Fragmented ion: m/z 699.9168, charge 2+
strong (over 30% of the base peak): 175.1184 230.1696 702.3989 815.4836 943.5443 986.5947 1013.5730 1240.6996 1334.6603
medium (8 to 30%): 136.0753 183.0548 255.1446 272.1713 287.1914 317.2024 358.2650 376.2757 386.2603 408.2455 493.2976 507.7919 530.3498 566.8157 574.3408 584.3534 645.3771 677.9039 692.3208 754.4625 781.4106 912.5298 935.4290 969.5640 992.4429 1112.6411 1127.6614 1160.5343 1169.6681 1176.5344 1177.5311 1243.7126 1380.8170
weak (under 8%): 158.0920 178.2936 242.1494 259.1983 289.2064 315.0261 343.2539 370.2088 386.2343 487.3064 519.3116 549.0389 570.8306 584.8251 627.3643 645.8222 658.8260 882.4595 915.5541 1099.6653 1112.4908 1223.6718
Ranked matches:
* (tmt)-GVTSAGLQALPR | 99%
Modified residues: a TMT 6/10/11-plex tag on the N-terminus
Error: -0.2 ppm
Matched intensity: 45%
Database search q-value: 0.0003
Observed mass: 1397.819 Da
Residues whose order the peaks leave open: A9-L10
Matched peaks: y1-NH3 158.09, y1 175.12, cleaved tag 230.17, int. AGL 242.15, y2-NH3 255.14, a1 259.20, y2 272.17, b1 287.19, a2 358.27, int. AGLQ 370.21, b2 386.26, b3 487.31, b4 574.34, y5 584.35, b5-H2O 627.36, b5 645.38, b6 702.40, y7 754.46, b7 815.48, y9 912.53, b8 943.54, y10 1013.57, a10 1099.67, y11 1112.64, b10 1127.66

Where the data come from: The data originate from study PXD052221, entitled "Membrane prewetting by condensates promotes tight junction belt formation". The biological material was derived from Canis lupus familiaris. Protease for the digest: trypsin. The peptides were measured on Orbitrap Fusion Lumos.